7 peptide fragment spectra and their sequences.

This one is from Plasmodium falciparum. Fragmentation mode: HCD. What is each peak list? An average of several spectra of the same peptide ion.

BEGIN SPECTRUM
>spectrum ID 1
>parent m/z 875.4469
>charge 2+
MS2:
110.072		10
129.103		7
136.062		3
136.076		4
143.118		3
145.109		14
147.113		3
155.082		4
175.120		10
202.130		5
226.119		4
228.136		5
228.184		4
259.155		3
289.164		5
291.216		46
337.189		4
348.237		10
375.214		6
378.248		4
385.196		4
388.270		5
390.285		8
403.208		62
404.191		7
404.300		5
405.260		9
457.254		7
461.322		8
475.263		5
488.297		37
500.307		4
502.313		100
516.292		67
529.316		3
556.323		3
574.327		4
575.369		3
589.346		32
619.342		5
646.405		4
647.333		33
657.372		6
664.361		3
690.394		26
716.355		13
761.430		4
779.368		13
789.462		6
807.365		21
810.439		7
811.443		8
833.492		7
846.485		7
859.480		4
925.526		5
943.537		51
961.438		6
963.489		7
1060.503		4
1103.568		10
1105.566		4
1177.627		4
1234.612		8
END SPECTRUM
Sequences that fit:
* [iTRAQ4plex]-GSNIMC[Carbamidomethyl]PGVTSPGGK[iTRAQ4plex] [0.99]
Modified residues: an iTRAQ 4-plex tag on the N-terminus, carbamidomethylation on C6 and an iTRAQ 4-plex tag on K15; Formula: C67[13C]6H124N20[15N]2O23S2; Bonds covered: 14 of 14; Order not shown by the fragments: none
Fragment annotation: 145.109 = cleaved tag, 155.082 = internal PG, 202.130 = b_1, 228.136 = internal NI, 289.164 = b_2, 291.216 = y_1, 348.237 = y_2, 375.214 = a_3, 385.196 = b_3-18, 403.208 = b_3, 405.260 = y_3, 488.297 = a_4, 502.313 = y_4, 516.292 = b_4, 589.346 = y_5, 619.342 = a_5, 647.333 = b_5, 690.394 = y_6, 779.368 = a_6, 789.462 = y_7, 807.365 = b_6, 846.485 = y_8, 925.526 = y_9-18, 943.537 = y_9, 961.438 = b_8, 1060.503 = b_9, 1103.568 = y_10, 1234.612 = y_11

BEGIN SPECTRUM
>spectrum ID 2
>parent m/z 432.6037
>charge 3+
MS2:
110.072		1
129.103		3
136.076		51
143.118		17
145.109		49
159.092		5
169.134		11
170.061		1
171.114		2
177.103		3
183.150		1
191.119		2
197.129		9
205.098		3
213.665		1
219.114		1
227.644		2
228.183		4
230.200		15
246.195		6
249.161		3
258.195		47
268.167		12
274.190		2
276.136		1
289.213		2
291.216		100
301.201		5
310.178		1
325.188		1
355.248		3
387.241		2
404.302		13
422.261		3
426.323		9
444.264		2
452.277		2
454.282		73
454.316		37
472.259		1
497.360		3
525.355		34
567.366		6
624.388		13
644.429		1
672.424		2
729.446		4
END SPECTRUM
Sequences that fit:
* [iTRAQ4plex]-LPVAFGLYK[iTRAQ4plex] [0.99]
Modified residues: an iTRAQ 4-plex tag on the N-terminus and an iTRAQ 4-plex tag on K9; Formula: C59[13C]6H102N12[15N]2O13; Bonds covered: 8 of 8; Order not shown by the fragments: none
Fragment annotation: 136.076 = Y immonium, 143.118 = internal VA-28, 145.109 = cleaved tag, 169.134 = internal PV-28, 171.114 = internal VA, 177.103 = internal FG-28, 191.119 = internal AF-28, 197.129 = internal PV, 205.098 = internal FG, 219.114 = internal AF, 227.644 = y_2(2+), 230.200 = a_1, 258.195 = b_1, 268.167 = internal PVA, 274.190 = y_1-17, 276.136 = internal AFG, 291.216 = y_1, 355.248 = b_2, 426.323 = a_3, 454.282 = y_2, 454.316 = b_3, 472.259 = internal PVAFG, 497.360 = a_4, 525.355 = b_4, 567.366 = y_3, 624.388 = y_4, 644.429 = a_5, 672.424 = b_5, 729.446 = b_6

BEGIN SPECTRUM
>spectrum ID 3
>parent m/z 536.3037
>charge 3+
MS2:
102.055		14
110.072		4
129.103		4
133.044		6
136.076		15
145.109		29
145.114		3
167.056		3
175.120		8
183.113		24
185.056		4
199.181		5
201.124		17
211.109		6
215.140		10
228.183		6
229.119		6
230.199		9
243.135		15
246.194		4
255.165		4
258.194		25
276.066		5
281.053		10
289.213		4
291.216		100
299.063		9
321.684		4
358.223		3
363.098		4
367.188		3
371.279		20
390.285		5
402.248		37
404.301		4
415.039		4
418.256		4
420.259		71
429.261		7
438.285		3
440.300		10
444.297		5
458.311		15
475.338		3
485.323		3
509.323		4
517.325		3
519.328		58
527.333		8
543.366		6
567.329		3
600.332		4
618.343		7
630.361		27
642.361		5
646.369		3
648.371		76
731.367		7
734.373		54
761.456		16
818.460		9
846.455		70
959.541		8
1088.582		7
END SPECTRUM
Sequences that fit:
* [iTRAQ4plex]-LLSC[Carbamidomethyl]DLIEVEK[iTRAQ4plex] [0.99]
Modified residues: an iTRAQ 4-plex tag on the N-terminus, carbamidomethylation on C4 and an iTRAQ 4-plex tag on K11; Formula: C65[13C]6H123N15[15N]2O22S; Bonds covered: 9 of 10; Order not shown by the fragments: D5-L6
Fragment annotation: 102.055 = E immonium, 133.044 = C(cam) immonium, 145.109 = cleaved tag, 183.113 = internal LS-18, 201.124 = internal LS, 215.140 = internal IE-28, 229.119 = internal DL, 230.199 = a_1, 243.135 = internal IE, 258.194 = b_1, 276.066 = internal C[Carbamidomethyl]D, 291.216 = y_1, 363.098 = internal SC[Carbamidomethyl]D, 371.279 = b_2, 402.248 = y_2-18, 420.259 = y_2, 429.261 = y_6-17(2+), 440.300 = b_3-18, 458.311 = b_3, 519.328 = y_3, 600.332 = b_4-18, 618.343 = b_4, 630.361 = y_4-18, 648.371 = y_4, 761.456 = y_5, 818.460 = a_6, 846.455 = b_6, 959.541 = b_7, 1088.582 = b_8

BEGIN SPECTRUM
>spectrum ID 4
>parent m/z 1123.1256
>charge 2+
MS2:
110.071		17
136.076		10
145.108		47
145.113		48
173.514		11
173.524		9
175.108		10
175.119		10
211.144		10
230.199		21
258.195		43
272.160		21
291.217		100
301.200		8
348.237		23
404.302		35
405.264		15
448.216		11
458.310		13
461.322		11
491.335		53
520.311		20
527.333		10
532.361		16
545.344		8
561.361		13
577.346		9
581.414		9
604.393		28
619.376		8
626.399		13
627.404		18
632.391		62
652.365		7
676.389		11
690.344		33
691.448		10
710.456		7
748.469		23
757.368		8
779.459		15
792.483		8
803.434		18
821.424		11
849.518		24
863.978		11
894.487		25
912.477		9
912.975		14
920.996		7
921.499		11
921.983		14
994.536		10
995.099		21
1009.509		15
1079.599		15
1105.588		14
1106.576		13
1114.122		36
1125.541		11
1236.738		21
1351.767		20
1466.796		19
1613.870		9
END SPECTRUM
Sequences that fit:
* [iTRAQ4plex]-IFNLFDDDK[iTRAQ4plex]TGSISLK[iTRAQ4plex] [0.99]
Modified residues: an iTRAQ 4-plex tag on the N-terminus, an iTRAQ 4-plex tag on K9 and an iTRAQ 4-plex tag on K16; Formula: C94[13C]9H165N22[15N]3O30; Bonds covered: 15 of 15; Order not shown by the fragments: none
Fragment annotation: 145.108 = cleaved tag, 230.199 = a_1, 258.195 = b_1, 291.217 = y_1, 404.302 = y_2, 405.264 = b_2, 491.335 = y_3, 561.361 = y_8(2+), 604.393 = a_4, 632.391 = b_4, 676.389 = y_10(2+), 691.448 = y_5, 748.469 = y_6, 779.459 = b_5, 821.424 = b_12(2+), 849.518 = y_7, 863.978 = y_13(2+), 894.487 = b_6, 912.477 = b_14-18(2+), 912.975 = b_14-17(2+), 920.996 = y_14(2+), 921.499 = y_14(2+) M+1, 994.536 = y_15(2+), 1009.509 = b_7, 1114.122 = precursor-18(2+), 1236.738 = y_9, 1351.767 = y_10, 1466.796 = y_11, 1613.870 = y_12

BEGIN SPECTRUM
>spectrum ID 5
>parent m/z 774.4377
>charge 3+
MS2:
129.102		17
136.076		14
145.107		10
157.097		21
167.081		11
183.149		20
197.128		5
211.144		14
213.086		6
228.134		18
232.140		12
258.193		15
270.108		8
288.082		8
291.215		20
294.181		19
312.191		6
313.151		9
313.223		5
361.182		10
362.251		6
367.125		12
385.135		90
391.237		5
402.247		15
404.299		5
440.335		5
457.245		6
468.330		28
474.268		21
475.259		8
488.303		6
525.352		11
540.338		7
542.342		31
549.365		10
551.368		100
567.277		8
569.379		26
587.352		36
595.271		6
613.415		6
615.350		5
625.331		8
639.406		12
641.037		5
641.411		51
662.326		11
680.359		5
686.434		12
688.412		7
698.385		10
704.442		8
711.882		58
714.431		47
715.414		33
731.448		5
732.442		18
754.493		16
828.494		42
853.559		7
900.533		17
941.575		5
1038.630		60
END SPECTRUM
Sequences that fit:
* [iTRAQ4plex]-LPLTYPAPNGDPILQLLEGR [0.99]
Modified residues: an iTRAQ 4-plex tag on the N-terminus; Formula: C104[13C]3H173N26[15N]O30; Bonds covered: 13 of 19; Order not shown by the fragments: P2-L3, P6-A7, P8-D11, G19-R20
Fragment annotation: 136.076 = Y immonium, 145.107 = cleaved tag, 183.149 = internal PL-28, 211.144 = internal PL, 213.086 = internal DP, 232.140 = y_2, 258.193 = b_1, 270.108 = internal GDP, 294.181 = y_5(2+), 312.191 = internal PLT, 361.182 = y_3, 440.335 = a_3, 457.245 = y_4-17, 468.330 = b_3, 474.268 = y_4, 475.259 = internal PLTY, 551.368 = b_4-18, 569.379 = b_4, 587.352 = y_5, 698.385 = y_6-17, 704.442 = a_5, 714.431 = b_5-18, 715.414 = y_6, 732.442 = b_5, 828.494 = y_7, 900.533 = b_7, 941.575 = y_8, 1038.630 = y_9

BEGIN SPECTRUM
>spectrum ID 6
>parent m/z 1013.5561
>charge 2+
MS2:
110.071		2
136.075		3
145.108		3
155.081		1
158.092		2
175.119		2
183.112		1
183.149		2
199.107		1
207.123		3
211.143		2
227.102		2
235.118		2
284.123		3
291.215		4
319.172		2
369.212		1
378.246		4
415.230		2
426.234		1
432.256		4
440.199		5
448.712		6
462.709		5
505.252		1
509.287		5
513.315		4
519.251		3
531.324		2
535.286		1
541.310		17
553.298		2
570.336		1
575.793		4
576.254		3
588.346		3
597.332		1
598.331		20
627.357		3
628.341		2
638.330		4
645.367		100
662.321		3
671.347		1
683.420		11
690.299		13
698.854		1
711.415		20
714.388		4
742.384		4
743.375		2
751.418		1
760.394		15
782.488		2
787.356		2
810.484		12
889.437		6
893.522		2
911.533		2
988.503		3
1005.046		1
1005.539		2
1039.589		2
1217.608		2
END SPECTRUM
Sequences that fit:
* [iTRAQ4plex]-IGPEGLVTQVENGGVLGSR [0.99]
Modified residues: an iTRAQ 4-plex tag on the N-terminus; Formula: C84[13C]3H148N25[15N]O29; Bonds covered: 12 of 18; Order not shown by the fragments: I1-E4, V10-N12, G17-S18
Fragment annotation: 145.108 = cleaved tag, 155.081 = internal GP, 158.092 = y_1-17, 175.119 = y_1, 199.107 = internal PE-28, 227.102 = internal PE, 284.123 = internal GPE, 319.172 = y_3, 415.230 = y_4-17, 432.256 = y_4, 513.315 = y_5-18, 531.324 = y_5, 541.310 = b_4, 570.336 = y_6-18, 588.346 = y_6, 597.332 = internal PEGLVT, 598.331 = b_5, 627.357 = y_7-18, 628.341 = y_7-17, 645.367 = y_7, 683.420 = a_6, 711.415 = b_6, 742.384 = y_8-17, 743.375 = y_8-17 M+1, 782.488 = a_7, 810.484 = b_7, 893.522 = b_8-18, 911.533 = b_8, 1005.046 = precursor-17(2+), 1005.539 = precursor-17(2+) M+1, 1039.589 = b_9

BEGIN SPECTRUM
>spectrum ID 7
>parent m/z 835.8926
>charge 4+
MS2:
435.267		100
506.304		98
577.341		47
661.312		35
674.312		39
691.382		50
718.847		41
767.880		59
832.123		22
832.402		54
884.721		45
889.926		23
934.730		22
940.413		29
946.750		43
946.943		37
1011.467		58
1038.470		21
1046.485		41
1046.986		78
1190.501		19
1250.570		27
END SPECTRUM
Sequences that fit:
* [iTRAQ4plex]-K[iTRAQ4plex]TTDETENNNVENNEANGDSNANAASGK[iTRAQ4plex] [0.90]
Modified residues: an iTRAQ 4-plex tag on the N-terminus, an iTRAQ 4-plex tag on K1 and an iTRAQ 4-plex tag on K28; Formula: C123[13C]9H214N41[15N]3O57; Bonds covered: 7 of 27; Order not shown by the fragments: K1-V11, N13-A16, N17-A22, S26-K28
Fragment annotation: 435.267 = y_3, 506.304 = y_4, 577.341 = y_5, 691.382 = y_6, 767.880 = b_11(2+), 832.402 = b_12(2+), 1046.485 = b_16(2+), 1046.986 = b_16(2+) M+1